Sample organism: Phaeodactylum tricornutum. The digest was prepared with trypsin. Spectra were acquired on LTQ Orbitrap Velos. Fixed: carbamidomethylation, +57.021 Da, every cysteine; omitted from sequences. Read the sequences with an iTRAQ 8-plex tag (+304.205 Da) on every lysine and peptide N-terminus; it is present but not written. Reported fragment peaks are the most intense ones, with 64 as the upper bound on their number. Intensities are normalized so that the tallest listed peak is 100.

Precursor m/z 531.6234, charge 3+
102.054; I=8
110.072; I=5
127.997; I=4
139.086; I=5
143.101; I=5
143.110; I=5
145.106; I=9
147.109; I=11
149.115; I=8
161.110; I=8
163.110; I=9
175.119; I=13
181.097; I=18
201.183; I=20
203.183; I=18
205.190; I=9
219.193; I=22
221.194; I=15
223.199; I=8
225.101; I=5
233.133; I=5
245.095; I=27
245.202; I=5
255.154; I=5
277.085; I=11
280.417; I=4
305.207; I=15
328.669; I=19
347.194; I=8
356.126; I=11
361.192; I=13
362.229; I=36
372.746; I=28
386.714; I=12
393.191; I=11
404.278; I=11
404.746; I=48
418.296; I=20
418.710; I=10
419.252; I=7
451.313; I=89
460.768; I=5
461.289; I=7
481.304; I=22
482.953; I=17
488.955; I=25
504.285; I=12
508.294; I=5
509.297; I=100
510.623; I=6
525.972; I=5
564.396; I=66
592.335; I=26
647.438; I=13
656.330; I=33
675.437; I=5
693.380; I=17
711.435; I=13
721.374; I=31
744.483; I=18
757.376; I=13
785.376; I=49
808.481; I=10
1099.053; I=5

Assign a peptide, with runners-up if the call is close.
{"GFM[+15.9949]EPM[+15.9949]LK": 0.99}

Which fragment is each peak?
{"imm. E": 102.054, "int. PM[+15.9949]": 245.095, "whole tag": 305.207, "b1": 362.229, "y4-CH4SO^2+": 372.746, "y4^2+": 404.746, "y1": 451.313, "a2": 481.304, "b2": 509.297, "y2": 564.396, "b3-CH4SO": 592.335, "b3": 656.330, "y3": 711.435, "b4-CH4SO": 721.374, "y4-CH4SO": 744.483, "a4": 757.376, "b4": 785.376, "y4": 808.481}

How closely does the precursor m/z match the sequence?
theoretical_mz=531.6261; error=-5.0 ppm.

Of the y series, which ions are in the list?
y1, y2, y3 and y4.